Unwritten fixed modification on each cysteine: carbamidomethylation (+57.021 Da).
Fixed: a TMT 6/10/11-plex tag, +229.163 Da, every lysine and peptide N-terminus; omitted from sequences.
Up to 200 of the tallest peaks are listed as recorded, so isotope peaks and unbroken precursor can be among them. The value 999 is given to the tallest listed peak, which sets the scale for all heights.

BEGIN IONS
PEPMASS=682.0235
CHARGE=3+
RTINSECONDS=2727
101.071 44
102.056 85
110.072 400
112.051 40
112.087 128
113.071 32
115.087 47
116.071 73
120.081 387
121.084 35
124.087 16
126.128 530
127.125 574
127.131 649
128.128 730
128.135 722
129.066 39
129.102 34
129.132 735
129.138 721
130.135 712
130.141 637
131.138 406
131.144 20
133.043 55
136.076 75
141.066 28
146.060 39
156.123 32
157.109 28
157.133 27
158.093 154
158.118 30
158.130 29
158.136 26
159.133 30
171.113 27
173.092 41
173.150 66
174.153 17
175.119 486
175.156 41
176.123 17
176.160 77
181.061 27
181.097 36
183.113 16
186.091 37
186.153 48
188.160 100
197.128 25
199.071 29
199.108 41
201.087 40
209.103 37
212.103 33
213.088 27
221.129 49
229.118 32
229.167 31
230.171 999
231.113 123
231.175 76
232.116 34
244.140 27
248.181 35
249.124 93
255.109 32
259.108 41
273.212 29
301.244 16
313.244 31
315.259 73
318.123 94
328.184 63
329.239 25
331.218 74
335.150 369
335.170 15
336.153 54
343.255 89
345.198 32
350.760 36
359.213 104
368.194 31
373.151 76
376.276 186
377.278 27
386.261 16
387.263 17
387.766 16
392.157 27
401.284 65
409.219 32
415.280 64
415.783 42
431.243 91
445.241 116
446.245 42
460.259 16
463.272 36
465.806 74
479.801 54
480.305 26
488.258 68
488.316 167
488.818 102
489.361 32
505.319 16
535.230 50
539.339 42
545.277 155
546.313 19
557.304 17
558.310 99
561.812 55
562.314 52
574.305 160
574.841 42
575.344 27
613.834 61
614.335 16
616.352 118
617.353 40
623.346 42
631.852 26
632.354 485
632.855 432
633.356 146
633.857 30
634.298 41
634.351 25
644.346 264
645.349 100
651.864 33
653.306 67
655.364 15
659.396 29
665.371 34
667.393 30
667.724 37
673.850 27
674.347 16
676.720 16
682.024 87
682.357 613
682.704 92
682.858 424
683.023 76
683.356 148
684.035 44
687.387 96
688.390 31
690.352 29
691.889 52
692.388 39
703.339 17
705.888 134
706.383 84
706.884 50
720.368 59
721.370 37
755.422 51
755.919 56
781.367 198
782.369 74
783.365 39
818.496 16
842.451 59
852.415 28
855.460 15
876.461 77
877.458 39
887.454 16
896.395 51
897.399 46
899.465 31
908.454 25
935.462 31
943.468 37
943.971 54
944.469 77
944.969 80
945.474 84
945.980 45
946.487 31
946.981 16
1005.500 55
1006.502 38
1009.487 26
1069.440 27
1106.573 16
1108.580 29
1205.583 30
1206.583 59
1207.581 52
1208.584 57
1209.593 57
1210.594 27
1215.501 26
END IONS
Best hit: IKEEW(kyn)DFVAECR (0.90)
Formula: C85[13C]8H144N20[15N]2O27S
Calculated mass: 2043.0501 Da
Precursor error: -0.7 ppm
Bonds covered: 10 of 11
Source protein: Leucine-rich repeat-containing protein 2 (Lrrc2, A0A0R4J0F2)
Taxon: Mus musculus
Order not shown by the fragments: A9-E10
Identified fragments: Imm-E = 102.06 | Imm-R-NH3 = 112.09 | Imm-F = 120.08 | Imm-F+i = 121.08 | reporter = 126.13 | reporter = 127.13 | reporter = 127.13 | reporter = 128.13 | reporter = 128.14 | reporter = 129.13 | reporter = 129.14 | reporter = 130.14 | reporter = 130.14 | reporter = 131.14 | reporter = 131.14 | Imm-C(cam) = 133.04 | y1-H2O = 157.11 | y1-NH3 = 158.09 | y1 = 175.12 | y1+i = 176.12 | tag ion = 230.17 | tag ion+i = 231.18 | a1 = 315.26 | y2-NH3 = 318.12 | y2 = 335.15 | y2+i = 336.15 | b1 = 343.26 | b2²⁺ = 350.76 | b3²⁺ = 415.28 | b3²⁺+i = 415.78 | b4²⁺ = 479.80 | b4²⁺+i = 480.31 | y4 = 535.23 | b5²⁺ = 574.84 | b5²⁺+i = 575.34 | int(KEE) = 616.35 | int(KEE)+i = 617.35 | b6-H2O²⁺ = 623.35 | b6²⁺ = 632.35 | b6²⁺+i = 632.86 | b6²⁺+2i = 633.36 | b6²⁺+3i = 633.86 | y5 = 634.30 | prec³⁺ = 682.02 | b7²⁺ = 705.89 | b7²⁺+i = 706.38 | b7²⁺+2i = 706.88 | b8²⁺ = 755.42 | b8²⁺+i = 755.92 | y6 = 781.37 | y6+i = 782.37 | y6+2i = 783.37 | b10²⁺ = 855.46 | y7 = 896.40 | y7+i = 897.40 | y8-NH3 = 1069.44 | y9 = 1215.50

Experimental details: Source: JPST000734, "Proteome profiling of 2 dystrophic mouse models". Biological source: Mus musculus. The sample: strain: C57BL/6 background; material: tibialis anterior muscle; health: mixed: healthy and Duchenne muscular dystrophy models; time: 16 weeks of age; multiplexed genotypes: wild type, mdx, mdx52 (3 mice each); fraction: IEF fraction 45. Protease: trypsin. Measured on Q Exactive (HCD).